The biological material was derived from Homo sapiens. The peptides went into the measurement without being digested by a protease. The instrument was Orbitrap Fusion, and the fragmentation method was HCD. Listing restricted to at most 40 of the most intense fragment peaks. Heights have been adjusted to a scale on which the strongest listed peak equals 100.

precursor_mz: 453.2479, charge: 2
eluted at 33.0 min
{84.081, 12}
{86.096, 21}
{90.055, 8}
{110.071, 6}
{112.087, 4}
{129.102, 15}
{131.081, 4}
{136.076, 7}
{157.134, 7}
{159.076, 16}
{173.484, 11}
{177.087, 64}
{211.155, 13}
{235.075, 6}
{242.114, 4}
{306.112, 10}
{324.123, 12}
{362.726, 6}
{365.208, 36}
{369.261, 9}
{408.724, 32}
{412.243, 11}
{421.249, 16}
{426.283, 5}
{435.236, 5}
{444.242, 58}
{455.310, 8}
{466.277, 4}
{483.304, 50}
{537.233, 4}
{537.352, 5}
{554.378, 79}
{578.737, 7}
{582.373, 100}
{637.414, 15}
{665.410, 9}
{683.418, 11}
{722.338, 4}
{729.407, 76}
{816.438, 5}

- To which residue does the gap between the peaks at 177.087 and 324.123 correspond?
  The spacing of 147.036 matches methionine (M) with oxidation, whose residue mass is 147.035.

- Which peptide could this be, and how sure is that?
  RVLGGVM(ox)SA, near certain

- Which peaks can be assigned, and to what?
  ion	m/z
imm. L/I	86.10
y1	90.06
imm. R-NH3	112.09
y2-H2O	159.08
y2	177.09
M(ox)S internal	235.08
y3-H2O	306.11
y3	324.12
b7^2	365.21
b3	369.26
b8^2	408.72
prec-CH4SO^2	421.25
b4	426.28
prec-H2O^2	444.24
a5	455.31
b5-NH3	466.28
b5	483.30
y6	537.23
a6	554.38
b6	582.37
b7-CH4SO	665.41
b7	729.41
b8	816.44

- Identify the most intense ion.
  The peak at m/z 582.373 belongs to b6, i.e. the first 6 residues (RVLGGV), charge 1+.

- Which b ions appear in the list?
  b3, b4, b5, b6, b7 and b8.

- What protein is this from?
  Apolipoprotein L6 (APOL6, Q9BWW8), residues 234 to 242.